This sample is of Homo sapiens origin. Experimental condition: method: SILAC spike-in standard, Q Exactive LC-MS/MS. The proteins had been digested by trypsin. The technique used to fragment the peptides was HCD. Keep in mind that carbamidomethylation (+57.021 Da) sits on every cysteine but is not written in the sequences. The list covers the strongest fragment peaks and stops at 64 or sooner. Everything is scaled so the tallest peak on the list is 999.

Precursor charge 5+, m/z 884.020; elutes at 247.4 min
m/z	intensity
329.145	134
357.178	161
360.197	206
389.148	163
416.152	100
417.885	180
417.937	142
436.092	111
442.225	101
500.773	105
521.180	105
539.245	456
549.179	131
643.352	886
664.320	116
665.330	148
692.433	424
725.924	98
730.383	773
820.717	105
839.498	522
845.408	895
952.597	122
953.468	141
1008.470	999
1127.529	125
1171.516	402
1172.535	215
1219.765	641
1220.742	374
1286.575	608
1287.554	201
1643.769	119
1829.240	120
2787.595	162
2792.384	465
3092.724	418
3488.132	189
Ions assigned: [(360.20, "y3 +NAR"), (643.35, "y6 +PSV"), (730.38, "y7 +S"), (845.41, "y8 +D"), (1008.47, "y9 +Y"), (1286.58, "y11 +DY"), (357.18, "y7-NH3^2+"), (329.15, "int. AQE"), (442.23, "int. EQIA")]
Match: HEAFESDLAAHQDRVEQIAAIAQELN[+0.9840]ELDYYDSPSVNAR
Estimated confidence: very low, 15%
Could also be: HEAFESDLAAHQDRVEQIAAIAQELNELDYYDSPSVNAR selected as M+1, very low, 10%; HEAFESDLAAHQDRVEQ[+0.9840]IAAIAQELNELDYYDSPSVNAR, very low, 10%; HEAFESDLAAHQ[+0.9840]DRVEQIAAIAQELNELDYYDSPSVNAR, very low, 10%